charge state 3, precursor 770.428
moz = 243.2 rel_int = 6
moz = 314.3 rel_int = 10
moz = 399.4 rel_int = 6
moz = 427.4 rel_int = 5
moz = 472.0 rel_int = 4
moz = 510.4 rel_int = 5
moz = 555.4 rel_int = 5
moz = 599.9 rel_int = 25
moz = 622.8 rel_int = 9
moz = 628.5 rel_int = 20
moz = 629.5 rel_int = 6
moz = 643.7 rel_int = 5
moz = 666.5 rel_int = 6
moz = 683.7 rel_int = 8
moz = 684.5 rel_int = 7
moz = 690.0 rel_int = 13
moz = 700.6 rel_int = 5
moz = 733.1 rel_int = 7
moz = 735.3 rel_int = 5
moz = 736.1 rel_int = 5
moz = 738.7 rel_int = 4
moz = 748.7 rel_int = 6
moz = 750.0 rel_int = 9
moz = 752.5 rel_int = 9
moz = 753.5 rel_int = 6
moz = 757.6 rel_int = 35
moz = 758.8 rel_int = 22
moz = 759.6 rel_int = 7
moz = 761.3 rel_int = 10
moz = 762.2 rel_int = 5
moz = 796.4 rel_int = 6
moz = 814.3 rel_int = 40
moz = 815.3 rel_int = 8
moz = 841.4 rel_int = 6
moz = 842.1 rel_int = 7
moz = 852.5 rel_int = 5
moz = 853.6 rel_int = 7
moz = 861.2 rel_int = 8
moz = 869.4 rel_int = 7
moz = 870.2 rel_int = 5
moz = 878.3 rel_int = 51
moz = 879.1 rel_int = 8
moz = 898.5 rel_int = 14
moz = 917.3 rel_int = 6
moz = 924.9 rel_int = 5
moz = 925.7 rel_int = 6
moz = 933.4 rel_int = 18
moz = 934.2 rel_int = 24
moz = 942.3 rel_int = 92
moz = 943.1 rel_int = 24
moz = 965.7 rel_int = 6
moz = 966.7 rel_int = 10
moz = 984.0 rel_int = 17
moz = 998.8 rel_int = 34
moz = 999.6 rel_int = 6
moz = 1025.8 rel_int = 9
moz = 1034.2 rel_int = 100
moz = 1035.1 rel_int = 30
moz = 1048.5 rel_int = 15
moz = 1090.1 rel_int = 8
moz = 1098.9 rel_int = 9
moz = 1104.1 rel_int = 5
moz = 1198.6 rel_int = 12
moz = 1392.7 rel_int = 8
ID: IEAIQQINNTIEKGEPGLTLK
Estimated confidence: 99%
Mods: none
Formula: C101H173N27O34
Theoretical neutral mass: 2308.2638 Da
Share of listed intensity explained: 53%
Backbone bonds with an ion: 11 of 20
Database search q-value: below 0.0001
Source protein: Ras GTPase-activating-like protein IQGAP1 (CGI_10019634, K1PNK5)
Protein positions: 556-576
Organism: Magallana gigas
Order not shown by the fragments: I7-N8, T10-E12, K13-E15, P16-T19, L20-K21
Peak assignments:
moz = 243.2 rel_int = 6 id = ?
moz = 314.3 rel_int = 10 id = b3
moz = 399.4 rel_int = 6 id = ?
moz = 427.4 rel_int = 5 id = b4
moz = 472.0 rel_int = 4 id = y9^2+
moz = 510.4 rel_int = 5 id = ?
moz = 555.4 rel_int = 5 id = b5
moz = 599.9 rel_int = 25 id = ?
moz = 622.8 rel_int = 9 id = ?
moz = 628.5 rel_int = 20 id = y6
moz = 629.5 rel_int = 6 id = y6 M+1
moz = 643.7 rel_int = 5 id = y12^2+
moz = 666.5 rel_int = 6 id = ?
moz = 683.7 rel_int = 8 id = ?
moz = 684.5 rel_int = 7 id = ?
moz = 690.0 rel_int = 13 id = y19^3+
moz = 700.6 rel_int = 5 id = y13^2+
moz = 733.1 rel_int = 7 id = y20^3+
moz = 735.3 rel_int = 5 id = ?
moz = 736.1 rel_int = 5 id = ?
moz = 738.7 rel_int = 4 id = ?
moz = 748.7 rel_int = 6 id = ?
moz = 750.0 rel_int = 9 id = ?
moz = 752.5 rel_int = 9 id = ?
moz = 753.5 rel_int = 6 id = ?
moz = 757.6 rel_int = 35 id = y7 or y14^2+
moz = 758.8 rel_int = 22 id = ?
moz = 759.6 rel_int = 7 id = ?
moz = 761.3 rel_int = 10 id = ?
moz = 762.2 rel_int = 5 id = ?
moz = 796.4 rel_int = 6 id = ?
moz = 814.3 rel_int = 40 id = y15^2+
moz = 815.3 rel_int = 8 id = ?
moz = 841.4 rel_int = 6 id = ?
moz = 842.1 rel_int = 7 id = ?
moz = 852.5 rel_int = 5 id = ?
moz = 853.6 rel_int = 7 id = ?
moz = 861.2 rel_int = 8 id = ?
moz = 869.4 rel_int = 7 id = ?
moz = 870.2 rel_int = 5 id = ?
moz = 878.3 rel_int = 51 id = y16^2+
moz = 879.1 rel_int = 8 id = ?
moz = 898.5 rel_int = 14 id = ?
moz = 917.3 rel_int = 6 id = ?
moz = 924.9 rel_int = 5 id = ?
moz = 925.7 rel_int = 6 id = y9-NH3
moz = 933.4 rel_int = 18 id = y17-H2O^2+
moz = 934.2 rel_int = 24 id = ?
moz = 942.3 rel_int = 92 id = y17^2+
moz = 943.1 rel_int = 24 id = ?
moz = 965.7 rel_int = 6 id = ?
moz = 966.7 rel_int = 10 id = ?
moz = 984.0 rel_int = 17 id = ?
moz = 998.8 rel_int = 34 id = y18^2+
moz = 999.6 rel_int = 6 id = ?
moz = 1025.8 rel_int = 9 id = b19^2+
moz = 1034.2 rel_int = 100 id = y19^2+
moz = 1035.1 rel_int = 30 id = ?
moz = 1048.5 rel_int = 15 id = ?
moz = 1090.1 rel_int = 8 id = ?
moz = 1098.9 rel_int = 9 id = y20^2+
moz = 1104.1 rel_int = 5 id = ?
moz = 1198.6 rel_int = 12 id = ?
moz = 1392.7 rel_int = 8 id = ?

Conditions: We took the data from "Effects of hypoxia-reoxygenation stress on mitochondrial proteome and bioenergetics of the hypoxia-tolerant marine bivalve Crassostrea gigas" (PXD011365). Organism: Magallana gigas. Conditions of this sample: material: gill mitochondria; extract: phosphoprotein-enriched mitochondrial proteins. Cleaved with trypsin. MS2 resolution: low (0.5 m/z tolerance).